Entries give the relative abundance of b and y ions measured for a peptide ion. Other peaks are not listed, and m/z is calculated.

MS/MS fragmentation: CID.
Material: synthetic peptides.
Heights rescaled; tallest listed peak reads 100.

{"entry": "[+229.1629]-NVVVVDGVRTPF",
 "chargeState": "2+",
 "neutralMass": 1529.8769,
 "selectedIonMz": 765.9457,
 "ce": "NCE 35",
 "mz_array": [676.3777, 855.5137, 542.3500, 584.3560, 443.2816, 641.4184, 989.5414, 1088.6099, 344.2131, 634.8798, 740.4868, 683.4062, 890.4730, 912.5352, 1011.6036, 1187.6783, 791.4046, 520.2878, 263.1390, 619.3562],
 "intensity_array": [100, 87, 23, 20, 18, 17, 14, 13, 10, 10, 10, 9, 7, 5, 5, 5, 4, 3, 2, 1],
 "ann": ["y6+", "b6+", "b3+", "b9++", "b2+", "b4+", "y9+", "y10+", "b1+", "b10++", "b5+", "b11++", "y8+", "b7+", "b8+", "y11+", "y7+", "y4+", "y2+", "y5+"]}

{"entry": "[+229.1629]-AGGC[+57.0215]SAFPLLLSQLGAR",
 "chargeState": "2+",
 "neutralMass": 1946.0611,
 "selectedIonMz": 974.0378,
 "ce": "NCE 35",
 "mz_array": [1067.6571, 880.4185, 733.3500, 1214.7256, 1090.5553, 662.3129, 1203.6394, 1646.8683, 1285.7627, 744.4363, 1372.7947, 631.3522, 1316.7234, 857.5203, 575.2809, 1532.8253, 1772.9567, 1589.8468, 415.2502, 301.2073, 1403.7555, 358.2288, 416.2616, 1531.8140, 1644.8981, 544.3202, 977.4712, 1701.9196, 823.9378],
 "intensity_array": [100, 74, 49, 34, 22, 21, 21, 21, 18, 17, 16, 15, 15, 12, 11, 8, 7, 6, 5, 4, 4, 3, 3, 3, 3, 2, 2, 2, 1],
 "ann": ["y10+", "b7+", "b6+", "y11+", "b9+", "b5+", "b10+", "y16+", "y12+", "y7+", "y13+", "y6+", "b11+", "y8+", "b4+", "y14+", "b16+", "y15+", "b3+", "b1+", "b12+", "b2+", "y4+", "b13+", "b14+", "y5+", "b8+", "b15+", "y16++"]}

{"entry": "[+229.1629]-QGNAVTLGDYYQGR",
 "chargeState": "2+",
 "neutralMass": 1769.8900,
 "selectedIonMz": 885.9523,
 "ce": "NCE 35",
 "mz_array": [686.3256, 1085.5789, 699.3987, 1072.5059, 600.3303, 1413.6757, 858.3741, 800.4464, 529.2932, 913.5305, 1171.5742, 971.4581, 358.2288, 801.3526, 1242.6113, 1248.6422, 415.2502, 523.2623, 970.5519, 1356.6543, 1411.7056, 1596.7855, 1539.7640, 360.1990],
 "intensity_array": [100, 76, 30, 22, 21, 18, 16, 14, 12, 12, 12, 10, 9, 7, 7, 7, 4, 4, 4, 4, 4, 4, 2, 1],
 "ann": ["y5+", "b9+", "b5+", "y9+", "b4+", "y13+", "y7+", "b6+", "b3+", "b7+", "y10+", "y8+", "b1+", "y6+", "y11+", "b10+", "b2+", "y4+", "b8+", "y12+", "b11+", "b13+", "b12+", "y3+"]}

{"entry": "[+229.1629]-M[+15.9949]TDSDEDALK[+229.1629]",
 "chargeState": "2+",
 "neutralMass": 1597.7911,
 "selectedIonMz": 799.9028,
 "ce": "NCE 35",
 "mz_array": [560.3969, 1006.5255, 1039.4087, 376.2757, 593.2802, 675.4238, 1222.6001, 1223.5299, 377.2056, 561.2798, 804.4664, 924.3818],
 "intensity_array": [100, 70, 50, 40, 40, 20, 20, 20, 10, 10, 10, 10],
 "ann": ["y3+", "y7+", "b7+", "y1+", "b3+", "y4+", "y9+", "b9+", "b1+", "y8++", "y5+", "b6+"]}

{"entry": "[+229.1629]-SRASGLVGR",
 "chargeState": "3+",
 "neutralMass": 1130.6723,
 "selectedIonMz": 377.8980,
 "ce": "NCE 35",
 "mz_array": [450.7769, 331.2088, 479.2876, 501.3144, 237.1553, 401.2426, 232.1404, 444.2929, 175.1190, 588.3464, 344.7006, 659.3835, 316.1899, 272.6739, 801.4780, 317.2022, 294.6768, 473.3033, 166.1080, 251.1608, 222.6501, 330.1954, 408.2459, 688.3940],
 "intensity_array": [100, 94, 93, 47, 41, 35, 29, 28, 27, 20, 18, 18, 15, 14, 10, 7, 5, 5, 4, 4, 3, 3, 3, 1],
 "ann": ["b7++", "y3+", "b8++", "y5+", "b2++", "b6++", "y2+", "y4+", "y1+", "y6+", "b5++", "y7+", "b4++", "b3++", "b6+", "b1+", "y6++", "b2+", "y3++", "y5++", "y4++", "y7++", "y8++", "b5+"]}

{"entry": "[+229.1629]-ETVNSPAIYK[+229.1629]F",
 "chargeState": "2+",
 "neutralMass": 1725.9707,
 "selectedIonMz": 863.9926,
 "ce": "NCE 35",
 "mz_array": [781.4531, 967.5814, 760.4039, 686.4075, 1168.6564, 673.3718, 1041.5778, 1054.6134, 460.2605, 1368.7725, 523.3442, 359.2128, 559.3289, 928.4937, 1204.6411, 799.4915, 1267.7247, 870.5287],
 "intensity_array": [100, 79, 46, 45, 44, 36, 32, 32, 23, 23, 21, 20, 20, 20, 16, 14, 14, 3],
 "ann": ["b10++", "y6+", "b5+", "y3+", "y8+", "b4+", "b8+", "y7+", "b2+", "y10+", "y2+", "b1+", "b3+", "b7+", "b9+", "y4+", "y9+", "y5+"]}

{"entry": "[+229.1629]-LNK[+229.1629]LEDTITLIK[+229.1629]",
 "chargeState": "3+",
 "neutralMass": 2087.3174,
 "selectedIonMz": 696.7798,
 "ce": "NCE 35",
 "mz_array": [586.3580, 636.8818, 917.6233, 489.3598, 743.9477, 703.4915, 376.2757, 528.8445, 602.4438, 637.8921, 800.4897, 873.5425, 816.5756, 857.0317, 464.3232, 1032.6503, 407.7812, 343.2543, 1161.6929, 408.7914, 457.2972, 1171.7087, 1274.7769, 1385.8405],
 "intensity_array": [100, 41, 41, 32, 28, 26, 22, 19, 17, 15, 13, 10, 9, 7, 6, 6, 4, 2, 2, 1, 1, 1, 1, 1],
 "ann": ["b6++", "b7++", "y6+", "y2+", "b9++", "y4+", "y1+", "b5++", "y3+", "y9++", "b10++", "y11++", "y5+", "b11++", "b4++", "y7+", "b3++", "b1+", "y8+", "y5++", "b2+", "b6+", "y9+", "b8+"]}

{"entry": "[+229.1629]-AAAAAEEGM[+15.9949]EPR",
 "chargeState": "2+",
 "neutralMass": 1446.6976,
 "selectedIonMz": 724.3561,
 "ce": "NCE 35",
 "mz_array": [272.1717, 1176.5404, 605.2712, 843.4410, 514.3187, 714.3984, 301.2073, 372.2444, 443.2816, 585.3558, 734.3138, 1005.4306, 1147.5048],
 "intensity_array": [100, 100, 75, 75, 50, 50, 25, 25, 25, 25, 25, 25, 25],
 "ann": ["y2+", "b10+", "y5+", "b7+", "b4+", "b6+", "b1+", "b2+", "b3+", "b5+", "y6+", "y9+", "y11+"]}